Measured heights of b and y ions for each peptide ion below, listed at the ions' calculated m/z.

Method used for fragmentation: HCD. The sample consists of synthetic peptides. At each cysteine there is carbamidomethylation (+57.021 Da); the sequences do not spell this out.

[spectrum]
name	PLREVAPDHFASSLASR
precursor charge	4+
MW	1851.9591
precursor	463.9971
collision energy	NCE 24
#mz | Rel. Int. [%] | ion
167.098 | 4 | y3^2+
175.119 | 6 | y1
211.144 | 2 | b2
223.640 | 9 | y4^2+
248.648 | 5 | b4^2+
262.151 | 25 | y2
267.156 | 3 | y5^2+
298.182 | 18 | b5^2+
333.188 | 100 | y3
333.700 | 40 | b6^2+
339.182 | 24 | b9^3+
388.205 | 44 | b10^3+
396.532 | 4 | y11^3+
411.884 | 53 | b11^3+
419.725 | 8 | y8^2+
439.740 | 8 | b8^2+
440.895 | 14 | b12^3+
446.272 | 23 | y4
469.905 | 6 | b13^3+
488.254 | 9 | y9^2+
496.288 | 3 | b4
508.270 | 69 | b9^2+
533.304 | 21 | y5
545.767 | 4 | y10^2+
548.281 | 9 | y15^3+
581.804 | 12 | b10^2+
585.976 | 32 | y16^3+
594.294 | 65 | y11^2+
595.356 | 8 | b5
617.322 | 23 | b11^2+
620.336 | 63 | y6
629.812 | 16 | y12^2+
660.838 | 19 | b12^2+
666.393 | 11 | b6
691.373 | 51 | y7
704.354 | 43 | b13^2+
760.896 | 9 | b14^2+
838.442 | 8 | y8
878.460 | 14 | y16^2+
878.473 | 14 | b8

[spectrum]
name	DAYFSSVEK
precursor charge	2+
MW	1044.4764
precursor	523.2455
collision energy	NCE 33
#mz | Rel. Int. [%] | ion
147.113 | 15 | y1
187.071 | 29 | b2
276.155 | 18 | y2
350.135 | 14 | b3
375.224 | 8 | y3
430.213 | 8 | y7^2+
462.256 | 15 | y4
465.732 | 4 | y8^2+
549.288 | 76 | y5
696.356 | 100 | y6
859.420 | 51 | y7
930.457 | 2 | y8

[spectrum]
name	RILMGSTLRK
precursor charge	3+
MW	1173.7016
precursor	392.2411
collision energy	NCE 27
#mz | Rel. Int. [%] | ion
147.113 | 14 | y1
208.653 | 2 | y3^2+
257.662 | 1 | b4^2+
259.176 | 9 | y4^2+
270.192 | 17 | b2
286.173 | 3 | b5^2+
302.692 | 14 | y5^2+
303.214 | 2 | y2
329.689 | 2 | b6^2+
331.203 | 12 | y6^2+
383.277 | 100 | b3
396.723 | 4 | y7^2+
416.298 | 20 | y3
509.808 | 2 | y9^2+
514.317 | 22 | b4
514.805 | 7 | b9^2+
517.346 | 28 | y4
571.338 | 34 | b5
604.378 | 20 | y5
658.370 | 9 | b6
661.399 | 61 | y6
792.440 | 8 | y7